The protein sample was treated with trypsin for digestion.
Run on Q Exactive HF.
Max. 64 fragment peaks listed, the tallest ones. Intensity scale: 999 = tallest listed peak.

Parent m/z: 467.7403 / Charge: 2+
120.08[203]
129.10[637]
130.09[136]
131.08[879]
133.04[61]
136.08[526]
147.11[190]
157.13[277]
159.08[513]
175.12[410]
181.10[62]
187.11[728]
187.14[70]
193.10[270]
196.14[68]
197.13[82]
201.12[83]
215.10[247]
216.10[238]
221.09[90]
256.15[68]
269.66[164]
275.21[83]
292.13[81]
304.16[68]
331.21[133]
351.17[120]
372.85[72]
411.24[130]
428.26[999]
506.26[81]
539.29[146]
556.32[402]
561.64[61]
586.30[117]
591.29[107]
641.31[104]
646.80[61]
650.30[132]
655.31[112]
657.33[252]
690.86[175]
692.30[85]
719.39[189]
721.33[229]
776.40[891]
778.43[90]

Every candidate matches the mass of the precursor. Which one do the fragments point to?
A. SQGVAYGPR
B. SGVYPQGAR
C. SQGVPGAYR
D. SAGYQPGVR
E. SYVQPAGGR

Candidate D: SAGYQPGVR. Matched b and y fragment ions: 3 for A, 1 for B, 3 for C, 8 for D and 1 for E.

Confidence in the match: 99%
Matched peaks: 175.12 = y1, 331.21 = y3, 428.26 = y4, 556.32 = y5, 719.39 = y6, 776.40 = y7, 159.08 = b2, 216.10 = b3, 411.24 = y4-NH3, 539.29 = y5-NH3, 131.08 = a2, 193.10 = int GY-CO, 221.09 = int GY, 292.13 = int YQ, 136.08 = immonium Y